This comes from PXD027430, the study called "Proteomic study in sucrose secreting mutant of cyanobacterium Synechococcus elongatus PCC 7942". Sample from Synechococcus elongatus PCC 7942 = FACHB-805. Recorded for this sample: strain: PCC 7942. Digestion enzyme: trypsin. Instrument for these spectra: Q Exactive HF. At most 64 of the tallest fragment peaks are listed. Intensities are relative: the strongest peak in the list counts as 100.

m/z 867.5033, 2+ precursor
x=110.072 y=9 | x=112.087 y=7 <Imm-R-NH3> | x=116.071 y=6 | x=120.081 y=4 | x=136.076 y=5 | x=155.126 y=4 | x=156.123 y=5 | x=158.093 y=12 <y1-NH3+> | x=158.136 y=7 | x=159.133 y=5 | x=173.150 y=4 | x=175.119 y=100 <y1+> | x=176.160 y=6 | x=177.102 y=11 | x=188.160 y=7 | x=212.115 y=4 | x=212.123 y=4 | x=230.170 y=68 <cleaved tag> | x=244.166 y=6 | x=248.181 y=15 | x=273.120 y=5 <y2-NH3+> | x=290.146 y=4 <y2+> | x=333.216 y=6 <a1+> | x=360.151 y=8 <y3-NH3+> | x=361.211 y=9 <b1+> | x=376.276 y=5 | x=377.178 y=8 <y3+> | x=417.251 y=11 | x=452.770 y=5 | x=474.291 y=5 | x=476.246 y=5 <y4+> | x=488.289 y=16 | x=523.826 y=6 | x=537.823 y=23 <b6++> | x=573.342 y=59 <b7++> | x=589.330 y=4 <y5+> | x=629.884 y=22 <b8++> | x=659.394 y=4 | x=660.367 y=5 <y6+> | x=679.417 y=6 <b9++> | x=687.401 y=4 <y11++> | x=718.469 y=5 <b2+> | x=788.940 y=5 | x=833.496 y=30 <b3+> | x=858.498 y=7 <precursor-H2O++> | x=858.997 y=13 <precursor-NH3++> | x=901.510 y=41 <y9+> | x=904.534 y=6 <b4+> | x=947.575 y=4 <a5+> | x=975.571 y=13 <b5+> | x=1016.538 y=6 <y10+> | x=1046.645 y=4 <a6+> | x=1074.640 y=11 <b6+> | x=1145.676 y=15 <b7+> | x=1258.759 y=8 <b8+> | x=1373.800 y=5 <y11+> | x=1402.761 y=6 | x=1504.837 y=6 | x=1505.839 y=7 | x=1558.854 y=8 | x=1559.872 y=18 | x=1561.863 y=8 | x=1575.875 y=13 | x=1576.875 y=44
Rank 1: (tmt)-MK(tmt)DAAVAIVSDR
Match confidence: 0.99
Elemental formula: C69[13C]8H134N18[15N]2O22S; Error: +0.5 ppm; Share of listed intensity explained: 66%; Bond coverage: 11 of 11; Precursor neutral mass: 1732.992 Da; Order not shown by the fragments: none